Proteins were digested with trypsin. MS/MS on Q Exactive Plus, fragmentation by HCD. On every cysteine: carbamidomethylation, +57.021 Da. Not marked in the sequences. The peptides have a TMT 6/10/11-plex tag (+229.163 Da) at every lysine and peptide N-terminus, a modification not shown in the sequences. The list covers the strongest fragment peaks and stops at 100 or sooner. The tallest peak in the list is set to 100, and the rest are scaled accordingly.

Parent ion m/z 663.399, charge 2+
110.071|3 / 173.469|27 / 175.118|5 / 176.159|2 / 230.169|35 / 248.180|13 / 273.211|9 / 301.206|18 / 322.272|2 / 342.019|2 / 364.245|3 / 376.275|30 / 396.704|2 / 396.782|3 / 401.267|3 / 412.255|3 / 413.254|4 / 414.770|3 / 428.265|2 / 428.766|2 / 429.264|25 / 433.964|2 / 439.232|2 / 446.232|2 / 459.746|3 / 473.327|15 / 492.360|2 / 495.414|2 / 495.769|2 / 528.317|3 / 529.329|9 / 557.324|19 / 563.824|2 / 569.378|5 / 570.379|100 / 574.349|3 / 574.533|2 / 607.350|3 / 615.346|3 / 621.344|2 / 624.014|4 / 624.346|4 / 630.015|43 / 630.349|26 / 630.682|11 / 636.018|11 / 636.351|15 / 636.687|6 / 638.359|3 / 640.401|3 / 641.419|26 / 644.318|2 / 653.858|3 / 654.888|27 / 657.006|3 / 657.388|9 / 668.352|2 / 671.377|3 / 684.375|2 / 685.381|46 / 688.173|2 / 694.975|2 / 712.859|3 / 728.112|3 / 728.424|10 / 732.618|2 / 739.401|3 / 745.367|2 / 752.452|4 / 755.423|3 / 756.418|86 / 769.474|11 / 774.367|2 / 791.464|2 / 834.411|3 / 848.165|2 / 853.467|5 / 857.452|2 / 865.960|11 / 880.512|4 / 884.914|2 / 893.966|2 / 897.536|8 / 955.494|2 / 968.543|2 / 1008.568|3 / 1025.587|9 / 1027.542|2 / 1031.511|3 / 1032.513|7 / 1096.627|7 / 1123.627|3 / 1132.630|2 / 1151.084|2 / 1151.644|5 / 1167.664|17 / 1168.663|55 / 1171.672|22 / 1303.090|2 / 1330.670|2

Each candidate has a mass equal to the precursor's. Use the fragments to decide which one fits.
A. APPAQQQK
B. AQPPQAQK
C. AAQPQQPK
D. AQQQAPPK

The answer is D. Matching the b and y ions to the spectrum gives 3 for A, 5 for B, 5 for C and 13 for D.

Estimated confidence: 99%
Peak assignments:
| m/z | ion |
|---|---|
| 376.275 | y1 |
| 473.327 | y2 |
| 570.379 | y3 |
| 641.419 | y4 |
| 769.474 | y5 |
| 897.536 | y6 |
| 1025.587 | y7 |
| 301.206 | b1 |
| 429.264 | b2 |
| 557.324 | b3 |
| 685.381 | b4 |
| 756.418 | b5 |
| 853.467 | b6 |
| 752.452 | y5-NH3 |
| 880.512 | y6-NH3 |
| 1008.568 | y7-NH3 |
| 668.352 | b4-NH3 |
| 273.211 | a1 |
| 401.267 | a2 |
| 529.329 | a3 |
| 657.388 | a4 |
| 728.424 | a5 |
| 654.888 | prec-NH3++ |
| 230.169 | cleaved tag |